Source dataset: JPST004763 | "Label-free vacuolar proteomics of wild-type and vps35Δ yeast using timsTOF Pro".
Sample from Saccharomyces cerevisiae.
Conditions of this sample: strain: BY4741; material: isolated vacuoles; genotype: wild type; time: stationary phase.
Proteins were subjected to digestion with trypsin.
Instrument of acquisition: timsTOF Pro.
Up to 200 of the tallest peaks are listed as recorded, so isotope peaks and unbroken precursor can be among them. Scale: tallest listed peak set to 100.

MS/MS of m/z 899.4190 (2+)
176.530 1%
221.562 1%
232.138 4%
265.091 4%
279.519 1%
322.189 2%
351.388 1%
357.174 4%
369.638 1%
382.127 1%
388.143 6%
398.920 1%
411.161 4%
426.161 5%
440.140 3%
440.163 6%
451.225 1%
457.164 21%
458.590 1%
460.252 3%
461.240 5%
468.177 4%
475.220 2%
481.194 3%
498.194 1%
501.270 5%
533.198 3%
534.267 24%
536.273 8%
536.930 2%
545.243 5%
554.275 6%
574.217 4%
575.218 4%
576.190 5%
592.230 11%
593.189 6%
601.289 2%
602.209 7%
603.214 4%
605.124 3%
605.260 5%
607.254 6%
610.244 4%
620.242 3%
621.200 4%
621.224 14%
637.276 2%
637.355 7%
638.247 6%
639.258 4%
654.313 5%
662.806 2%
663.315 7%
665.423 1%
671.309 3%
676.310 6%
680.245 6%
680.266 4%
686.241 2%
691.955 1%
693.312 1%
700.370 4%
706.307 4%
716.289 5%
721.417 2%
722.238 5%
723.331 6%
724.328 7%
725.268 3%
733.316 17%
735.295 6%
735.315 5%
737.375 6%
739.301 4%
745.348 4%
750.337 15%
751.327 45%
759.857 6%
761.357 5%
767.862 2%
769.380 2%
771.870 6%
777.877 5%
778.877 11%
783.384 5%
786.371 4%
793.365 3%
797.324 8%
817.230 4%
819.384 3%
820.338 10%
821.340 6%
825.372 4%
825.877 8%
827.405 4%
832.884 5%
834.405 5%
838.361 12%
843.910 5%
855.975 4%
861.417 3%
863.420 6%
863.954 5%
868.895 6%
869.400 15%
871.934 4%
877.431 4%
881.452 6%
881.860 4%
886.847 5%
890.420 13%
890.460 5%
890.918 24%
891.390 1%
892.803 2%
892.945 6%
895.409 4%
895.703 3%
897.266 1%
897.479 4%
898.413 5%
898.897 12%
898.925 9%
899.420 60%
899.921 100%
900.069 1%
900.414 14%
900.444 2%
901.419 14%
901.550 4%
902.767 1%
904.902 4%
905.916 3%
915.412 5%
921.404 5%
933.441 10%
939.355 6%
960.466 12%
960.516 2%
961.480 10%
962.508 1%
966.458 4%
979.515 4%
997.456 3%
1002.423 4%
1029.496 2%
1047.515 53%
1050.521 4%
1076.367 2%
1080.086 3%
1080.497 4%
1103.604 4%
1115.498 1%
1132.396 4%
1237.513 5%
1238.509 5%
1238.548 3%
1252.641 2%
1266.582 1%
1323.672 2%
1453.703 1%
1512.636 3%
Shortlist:
  ENGSSYISPLSEPDFR - 99%
Mods: none; Formula: C78H116N20O29; Intensity explained: 46%; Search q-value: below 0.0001; Protein: Nuclear protein localization protein 4 (NPL4, P33755); Protein's organism: Saccharomyces cerevisiae; Neutral mass: 1796.823 Da; Residues the ladder does not order: E1-N2, G3-S4, P13-D14, F15-R16
Matched peaks: 322.189 (y2+) | 534.267 (y4+) | 663.315 (y5+) | 750.337 (y6+) | 863.420 (y7+) | 960.466 (y8+) | 1047.515 (y9+) | 1323.672 (y11+) | 777.877 (y14++) | 388.143 (b4+) | 638.247 (b6+) | 751.327 (b7+) | 838.361 (b8+) | 1029.496 (y9-H2O+) | 825.877 (y15-H2O++) | 457.164 (b5-H2O+) | 620.242 (b6-H2O+) | 621.224 (b6-NH3+) | 733.316 (b7-H2O+) | 820.338 (b8-H2O+) | 610.244 (a6+) | 723.331 (a7+) | 890.420 (parent-H2O++) | 890.918 (parent-NH3++) | 899.420 (parent++) | 461.240 (int YISP) | 821.340 (b8-H2O+ iso1) | 899.921 (parent++ iso1)